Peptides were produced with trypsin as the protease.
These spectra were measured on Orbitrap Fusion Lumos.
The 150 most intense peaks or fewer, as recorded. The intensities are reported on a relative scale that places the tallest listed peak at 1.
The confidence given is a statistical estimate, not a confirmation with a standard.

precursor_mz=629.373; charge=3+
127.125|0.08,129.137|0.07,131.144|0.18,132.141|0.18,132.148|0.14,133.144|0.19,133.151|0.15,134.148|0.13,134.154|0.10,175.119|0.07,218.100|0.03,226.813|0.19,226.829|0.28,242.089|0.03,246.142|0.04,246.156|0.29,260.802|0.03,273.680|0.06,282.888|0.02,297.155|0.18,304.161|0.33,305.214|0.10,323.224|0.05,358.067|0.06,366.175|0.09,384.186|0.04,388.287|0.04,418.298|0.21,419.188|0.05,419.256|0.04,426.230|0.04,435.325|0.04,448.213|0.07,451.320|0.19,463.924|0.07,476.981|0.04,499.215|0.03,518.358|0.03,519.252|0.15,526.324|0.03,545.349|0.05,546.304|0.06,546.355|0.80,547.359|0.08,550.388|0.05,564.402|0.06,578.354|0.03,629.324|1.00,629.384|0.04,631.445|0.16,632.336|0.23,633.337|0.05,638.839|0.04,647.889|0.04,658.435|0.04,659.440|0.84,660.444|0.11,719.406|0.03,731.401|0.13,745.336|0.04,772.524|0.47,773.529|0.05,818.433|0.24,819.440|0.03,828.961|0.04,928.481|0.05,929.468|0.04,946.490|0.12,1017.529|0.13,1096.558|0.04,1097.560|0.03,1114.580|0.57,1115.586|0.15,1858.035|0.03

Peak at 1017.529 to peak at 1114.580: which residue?
The difference is 97.051, which corresponds to proline (P), residue mass 97.053.

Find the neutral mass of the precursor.
It comes to 1885.097 Da, via (m/z − 1.00728) × 3.

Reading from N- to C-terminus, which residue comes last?
R = arginine.

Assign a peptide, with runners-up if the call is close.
{"[+304.2071]-LQIIPAQSVIASDAR": "99%"}

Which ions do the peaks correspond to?
b3 659.440; b2 546.355; y11 1114.580; b4 772.524; y2 246.156; y8 818.433; y6 632.336; b1 418.298; tag reporter 133.144; internal-PAQ 297.155; tag reporter 132.141; tag reporter 131.144; a3 631.445; y5 519.252; y11 iso1 1115.586; tag reporter 133.151; tag reporter 132.148; y7 731.401; y10 1017.529; tag reporter 134.148; y9 946.490; b3 iso1 660.444; tag reporter 134.154; tag ion 305.214; b2 iso1 547.359; tag reporter 127.125; y4 448.213; tag reporter 129.137; y1 175.119; y9-H2O 928.481; y6 iso1 633.337; b4 iso1 773.529; y9-NH3 929.468; internal-PAQS 384.186; y8 iso1 819.440; a2 518.358

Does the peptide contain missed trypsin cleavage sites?
No, none.